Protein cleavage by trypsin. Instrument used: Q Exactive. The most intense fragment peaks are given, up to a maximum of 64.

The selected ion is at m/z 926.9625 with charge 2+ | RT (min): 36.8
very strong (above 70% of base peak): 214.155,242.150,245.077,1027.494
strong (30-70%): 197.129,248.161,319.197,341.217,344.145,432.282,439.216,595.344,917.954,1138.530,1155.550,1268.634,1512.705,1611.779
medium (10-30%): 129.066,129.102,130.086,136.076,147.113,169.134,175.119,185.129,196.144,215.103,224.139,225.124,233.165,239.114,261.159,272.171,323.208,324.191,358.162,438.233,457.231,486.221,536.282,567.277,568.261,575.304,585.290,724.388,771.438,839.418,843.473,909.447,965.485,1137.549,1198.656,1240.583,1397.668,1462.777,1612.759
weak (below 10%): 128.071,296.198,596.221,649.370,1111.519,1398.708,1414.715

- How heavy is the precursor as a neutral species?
  Multiplying (m/z − 1.00728) by 2 gives a neutral mass of 1851.910 Da.

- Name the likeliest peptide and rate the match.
  QLVDELQTSDEYLATK
How sure: confident

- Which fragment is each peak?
  y1-H2O 129.102; y1-NH3 130.086; Imm-Y 136.076; y1 147.113; internal LA 185.129; a2 214.155; internal VD 215.103; b2-H2O 224.139; b2-NH3 225.124; b2 242.150; internal DE 245.077; y2 248.161; y3 319.197; b3-H2O 323.208; b3-NH3 324.191; b3 341.217; internal VDE 344.145; internal DEL 358.162; y4 432.282; b4-H2O 438.233; b4-NH3 439.216; internal LVDE 457.231; internal DELQ 486.221; b5-H2O 567.277; b5-NH3 568.261; b5 585.290; y5 595.344; y6 724.388; y7 839.418; prec-H2O++ 917.954; y9 1027.494; b10-H2O 1111.519; y10-H2O 1137.549; y10-NH3 1138.530; y10 1155.550; b11-H2O 1240.583; y11 1268.634; y12 1397.668; y13 1512.705; y14 1611.779